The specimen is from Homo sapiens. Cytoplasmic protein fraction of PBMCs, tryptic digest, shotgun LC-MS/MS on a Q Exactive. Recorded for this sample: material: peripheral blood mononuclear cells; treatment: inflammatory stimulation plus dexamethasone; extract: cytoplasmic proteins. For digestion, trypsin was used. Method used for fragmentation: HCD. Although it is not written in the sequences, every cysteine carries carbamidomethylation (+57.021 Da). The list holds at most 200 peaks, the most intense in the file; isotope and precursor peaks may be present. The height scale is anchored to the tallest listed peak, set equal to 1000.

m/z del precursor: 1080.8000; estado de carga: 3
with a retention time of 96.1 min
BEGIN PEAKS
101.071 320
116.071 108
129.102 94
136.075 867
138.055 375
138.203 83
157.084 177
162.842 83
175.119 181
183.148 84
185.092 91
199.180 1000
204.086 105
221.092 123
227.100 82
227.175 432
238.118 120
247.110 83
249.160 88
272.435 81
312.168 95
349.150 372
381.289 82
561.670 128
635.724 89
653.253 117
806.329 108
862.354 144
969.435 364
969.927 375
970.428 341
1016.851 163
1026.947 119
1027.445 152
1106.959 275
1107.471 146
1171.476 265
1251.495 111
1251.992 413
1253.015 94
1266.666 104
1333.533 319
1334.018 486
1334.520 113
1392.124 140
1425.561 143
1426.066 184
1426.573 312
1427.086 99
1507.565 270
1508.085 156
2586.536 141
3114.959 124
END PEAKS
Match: LIYGQYCECDTINCERYNGQVCGGPGR selected as M+1
Estimated probability: 90%
Also possible: none close
Modifications: only the fixed ones | Chemical formula: C133H203N41O46S4 | Theoretical neutral mass: 3238.3689 Da | Source protein: Integrin beta-2 (ITGB2, P05107) | Protein positions: 528-554 | Precursor neutral mass: 3239.378 Da (M+1 peak)
Fragment ions:
101.071,Imm-Q
136.075,Imm-Y
175.119,y1
199.180,a2
221.092,internal YG
227.175,b2
312.168,y3-NH3
349.150,internal YGQ
862.354,y15(2+)
969.435,y17(2+)
1026.947,y18(2+)
1027.445,y18(2+)+i
1106.959,y19(2+)
1171.476,y20(2+)
1251.495,y21(2+)
1251.992,y21(2+)+i
1425.561,y24(2+)
1426.066,y24(2+)+i
1426.573,y24(2+)+2i
1427.086,y24(2+)+3i